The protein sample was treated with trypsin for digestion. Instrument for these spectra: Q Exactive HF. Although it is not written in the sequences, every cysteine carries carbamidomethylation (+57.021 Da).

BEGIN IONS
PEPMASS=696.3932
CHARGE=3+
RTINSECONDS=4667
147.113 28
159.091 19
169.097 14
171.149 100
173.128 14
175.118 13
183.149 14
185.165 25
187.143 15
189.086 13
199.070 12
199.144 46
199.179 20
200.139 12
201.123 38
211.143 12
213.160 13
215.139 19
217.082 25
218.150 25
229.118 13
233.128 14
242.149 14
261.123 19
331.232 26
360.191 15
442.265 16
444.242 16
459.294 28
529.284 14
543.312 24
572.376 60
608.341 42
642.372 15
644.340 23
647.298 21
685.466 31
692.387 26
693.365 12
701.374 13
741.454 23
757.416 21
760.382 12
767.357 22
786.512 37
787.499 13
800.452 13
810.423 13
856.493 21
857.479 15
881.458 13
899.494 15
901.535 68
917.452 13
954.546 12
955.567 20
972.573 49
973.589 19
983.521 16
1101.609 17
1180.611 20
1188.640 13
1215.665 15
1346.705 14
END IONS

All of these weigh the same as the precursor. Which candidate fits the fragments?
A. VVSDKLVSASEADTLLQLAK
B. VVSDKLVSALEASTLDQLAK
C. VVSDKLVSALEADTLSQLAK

A (VVSDKLVSASEADTLLQLAK).

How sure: almost certain, 99%
Assigned peaks:
- 171.149: a2
- 901.535: y8
- 572.376: y5
- 972.573: y9
- 199.144: b2
- 201.123: y2-NH3
- 786.512: y7
- 685.466: y6
- 147.113: y1
- 459.294: y4
- 331.232: y3
- 218.150: y2
- 185.165: int(LV-CO)
- 217.082: int(SE)
- 741.454: b7
- 215.139: int(TL)
- 1101.609: y10
- 444.242: int(SDKL)
- 442.265: y4-NH3
- 187.143: int(TL-CO)
- 642.372: b6
- 1346.705: y13
- 242.149: int(LQ)
- 189.086: int(SE-CO)
- 1188.640: y11
- 213.160: int(LV)
- 954.546: y9-H2O
- 200.139: y2-H2O
- 199.070: int(SE-H2O)